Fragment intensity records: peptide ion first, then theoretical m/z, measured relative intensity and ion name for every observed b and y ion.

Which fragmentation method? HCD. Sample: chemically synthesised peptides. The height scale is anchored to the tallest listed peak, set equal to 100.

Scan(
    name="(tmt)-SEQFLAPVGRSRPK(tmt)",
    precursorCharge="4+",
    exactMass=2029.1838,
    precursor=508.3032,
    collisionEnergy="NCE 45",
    masses=[237.17, 317.20, 358.73, 375.91, 376.28, 399.59, 437.28, 446.24, 465.30, 473.33, 486.30, 514.83, 563.36, 574.30, 598.87, 655.42, 716.46, 721.37, 728.95, 834.46, 905.49, 929.58],
    heights=[1, 13, 2, 8, 6, 3, 1, 48, 3, 26, 2, 3, 22, 100, 11, 5, 3, 43, 2, 7, 2, 2],
    assignment=["y2^2", "b1", "y4^2", "y8^3", "y1", "y9^3", "y10^3", "b2", "y6^2", "y2", "y11^3", "y7^2", "y8^2", "b3", "y9^2", "y10^2", "y4", "b4", "y11^2", "b5", "b6", "y6"]
)

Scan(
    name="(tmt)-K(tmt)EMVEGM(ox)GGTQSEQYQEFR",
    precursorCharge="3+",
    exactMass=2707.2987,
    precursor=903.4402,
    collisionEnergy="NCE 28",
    masses=[175.12, 322.19, 358.74, 424.26, 451.23, 473.79, 538.31, 566.83, 579.29, 640.34, 668.85, 697.36, 742.35, 747.89, 811.92, 855.43, 870.41, 919.96, 946.58, 983.98, 999.45, 1065.52, 1075.62, 1086.49, 1129.55, 1194.07, 1214.54, 1267.60, 1372.61, 1429.63],
    heights=[29, 65, 32, 24, 21, 53, 100, 44, 21, 65, 26, 41, 35, 56, 76, 32, 50, 38, 21, 38, 32, 12, 26, 68, 21, 26, 44, 18, 15, 18],
    assignment=["y1", "y2", "b2^2", "b3^2", "y3", "b4^2", "b5^2", "b6^2", "y4", "b7^2", "b8^2", "b9^2", "y5", "b10^2", "b11^2", "b12^2", "y6", "b13^2", "b4", "b14^2", "y7", "b15^2", "b5", "y8", "b16^2", "b17^2", "y9", "b18^2", "y11", "y12"]
)

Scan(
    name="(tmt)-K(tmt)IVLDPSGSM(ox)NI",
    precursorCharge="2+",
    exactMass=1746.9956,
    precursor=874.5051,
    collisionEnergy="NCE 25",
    masses=[246.14, 393.18, 480.21, 537.23, 587.43, 606.39, 678.42, 700.51, 721.32, 751.94, 799.58, 808.96, 836.35, 912.66, 949.43, 1027.69],
    heights=[8, 8, 4, 3, 3, 6, 11, 9, 100, 32, 13, 35, 11, 21, 5, 89],
    assignment=["y2", "y3", "y4", "y5", "b1", "b7^2", "b9^2", "b2", "y7", "b10^2", "b3", "b11^2", "y8", "b4", "y9", "b5"]
)

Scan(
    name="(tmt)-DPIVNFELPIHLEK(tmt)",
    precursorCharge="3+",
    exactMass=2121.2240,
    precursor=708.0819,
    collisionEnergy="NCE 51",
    masses=[345.20, 376.28, 378.23, 442.25, 505.32, 555.33, 618.40, 654.40, 755.46, 768.45, 915.51, 1044.56],
    heights=[100, 34, 4, 44, 40, 81, 30, 39, 6, 44, 5, 5],
    assignment=["b1", "y1", "y4^2", "b2", "y2", "b3", "y3", "b4", "y4", "b5", "b6", "b7"]
)

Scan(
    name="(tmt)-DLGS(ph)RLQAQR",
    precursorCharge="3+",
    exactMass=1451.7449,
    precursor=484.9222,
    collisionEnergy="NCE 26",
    masses=[175.12, 303.18, 308.18, 345.20, 374.21, 386.23, 476.25, 502.27, 540.28, 554.78, 615.36, 639.82],
    heights=[66, 12, 6, 100, 48, 32, 7, 35, 6, 15, 46, 8],
    assignment=["y1", "y2", "y5^2", "b1", "y3", "y6^2", "b6^2", "y4", "b7^2", "y9^2", "y5", "b9^2"]
)

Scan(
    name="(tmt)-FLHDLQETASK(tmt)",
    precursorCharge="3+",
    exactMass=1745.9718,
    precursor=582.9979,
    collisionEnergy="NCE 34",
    masses=[314.19, 371.71, 376.28, 377.24, 428.25, 463.31, 490.32, 492.28, 534.34, 556.80, 607.32, 627.38, 635.39, 642.84, 742.41, 764.44, 855.49, 892.49, 983.55, 1005.58, 1112.59],
    heights=[16, 100, 14, 4, 28, 40, 17, 39, 33, 24, 6, 9, 40, 2, 23, 28, 14, 9, 3, 2, 1],
    assignment=["b3^2", "b4^2", "y1", "b1", "b5^2", "y2", "b2", "b6^2", "y3", "b7^2", "b8^2", "b3", "y4", "b9^2", "b4", "y5", "b5", "y6", "b6", "y7", "b7"]
)

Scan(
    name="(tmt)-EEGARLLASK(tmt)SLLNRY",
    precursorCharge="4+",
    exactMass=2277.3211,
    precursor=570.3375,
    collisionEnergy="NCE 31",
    masses=[182.08, 359.21, 386.71, 488.26, 505.31, 534.32, 535.31, 545.28, 561.85, 565.31, 572.01, 597.70, 605.36, 609.71, 616.31, 640.71, 640.88, 647.72, 678.39, 697.42, 753.96, 765.43],
    heights=[13, 18, 62, 49, 18, 25, 5, 13, 22, 9, 49, 100, 35, 51, 15, 29, 69, 45, 9, 42, 45, 9],
    assignment=["y1", "b1", "b5^2", "b2", "b10^3", "b11^3", "b8^2", "b3", "y7^2", "y4", "b12^3", "y14^3", "y8^2", "b13^3", "b4", "y15^3", "y9^2", "b14^3", "y5", "y10^2", "y11^2", "y6"]
)

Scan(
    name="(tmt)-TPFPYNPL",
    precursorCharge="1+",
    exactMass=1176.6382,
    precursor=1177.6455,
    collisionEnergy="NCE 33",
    masses=[229.15, 331.22, 343.20, 575.34, 603.31, 672.39, 750.38, 835.46, 847.43, 949.50, 1046.55],
    heights=[20, 69, 15, 100, 36, 8, 8, 35, 21, 69, 9],
    assignment=["y2", "b1", "y3", "b3", "y5", "b4", "y6", "b5", "y7", "b6", "b7"]
)

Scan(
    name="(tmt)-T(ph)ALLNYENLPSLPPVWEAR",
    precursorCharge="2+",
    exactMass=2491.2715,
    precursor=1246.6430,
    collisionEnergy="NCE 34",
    masses=[175.12, 246.16, 375.20, 411.18, 482.22, 561.28, 595.31, 708.39, 757.40, 822.43, 854.45, 967.54, 1054.57, 1114.54, 1151.62, 1264.70, 1341.67, 1378.75, 1507.79, 1670.85, 1784.90],
    heights=[8, 16, 6, 21, 10, 10, 20, 11, 7, 8, 100, 11, 5, 7, 90, 11, 17, 19, 12, 14, 14],
    assignment=["y1", "y2", "y3", "b1", "b2", "y4", "b3", "b4", "y6", "b5", "y7", "y8", "y9", "b7", "y10", "y11", "b9", "y12", "y13", "y14", "y15"]
)

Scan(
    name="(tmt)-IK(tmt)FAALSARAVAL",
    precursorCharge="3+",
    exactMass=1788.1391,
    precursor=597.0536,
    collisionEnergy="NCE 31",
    masses=[132.10, 203.14, 343.25, 350.76, 424.29, 459.81, 495.33, 529.35, 551.87, 595.39, 600.38, 630.91, 687.41, 723.95, 744.48, 794.01, 800.50, 829.53, 871.54, 942.57, 1089.64],
    heights=[16, 33, 41, 46, 53, 100, 82, 7, 59, 27, 11, 8, 32, 52, 4, 11, 28, 5, 31, 13, 11],
    assignment=["y1", "y2", "b1", "b2^2", "b3^2", "b4^2", "b5^2", "y5", "b6^2", "b7^2", "y6", "b8^2", "y7", "y12^2", "b10^2", "b11^2", "y8", "b12^2", "y9", "y10", "y11"]
)

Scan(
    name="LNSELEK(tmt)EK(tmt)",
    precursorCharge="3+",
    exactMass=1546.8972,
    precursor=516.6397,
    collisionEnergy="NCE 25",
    masses=[228.13, 315.17, 376.28, 431.79, 444.21, 496.31, 505.32, 522.30, 552.86, 557.29, 586.82, 617.38, 660.89, 717.91],
    heights=[23, 4, 8, 23, 5, 41, 15, 2, 47, 1, 1, 21, 100, 24],
    assignment=["b2", "b3", "y1", "y3^2", "b4", "y4^2", "y2", "b7^2", "y5^2", "b5", "b8^2", "y6^2", "y7^2", "y8^2"]
)

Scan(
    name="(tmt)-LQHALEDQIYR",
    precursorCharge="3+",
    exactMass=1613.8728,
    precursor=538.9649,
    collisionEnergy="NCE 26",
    masses=[175.12, 304.69, 338.18, 340.21, 343.25, 396.75, 451.27, 461.27, 468.74, 471.31, 504.26, 518.78, 572.79, 579.32, 582.81, 608.37, 639.36, 679.41, 694.35, 720.89, 792.49, 823.39, 936.48, 1007.52],
    heights=[6, 95, 6, 100, 2, 28, 5, 20, 3, 32, 3, 18, 4, 16, 14, 21, 6, 7, 27, 1, 1, 54, 60, 20],
    assignment=["y1", "b3^2", "y2", "b4^2", "b1", "b5^2", "y3", "b6^2", "y7^2", "b2", "y8^2", "b7^2", "y9^2", "y4", "b8^2", "b3", "b9^2", "b4", "y5", "b10^2", "b5", "y6", "y7", "y8"]
)

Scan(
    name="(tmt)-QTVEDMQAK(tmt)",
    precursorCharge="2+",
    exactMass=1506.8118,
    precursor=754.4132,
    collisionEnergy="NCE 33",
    masses=[358.23, 376.28, 447.31, 459.28, 558.34, 575.37, 687.39, 706.41, 802.41, 821.44, 933.45, 950.48, 1049.55, 1061.51, 1132.55, 1150.60],
    heights=[97, 79, 43, 53, 41, 34, 35, 100, 90, 36, 32, 53, 27, 42, 33, 64],
    assignment=["b1", "y1", "y2", "b2", "b3", "y3", "b4", "y4", "b5", "y5", "b6", "y6", "y7", "b7", "b8", "y8"]
)

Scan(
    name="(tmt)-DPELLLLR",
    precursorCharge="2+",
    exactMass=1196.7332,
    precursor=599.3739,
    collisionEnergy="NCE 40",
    masses=[175.12, 288.20, 345.20, 401.29, 427.28, 442.25, 514.37, 571.29, 627.46, 684.38, 756.50, 797.46, 853.55, 910.54, 1023.63],
    heights=[71, 7, 100, 5, 1, 2, 4, 27, 17, 39, 2, 36, 89, 15, 3],
    assignment=["y1", "y2", "b1", "y3", "y7^2", "b2", "y4", "b3", "y5", "b4", "y6", "b5", "y7", "b6", "b7"]
)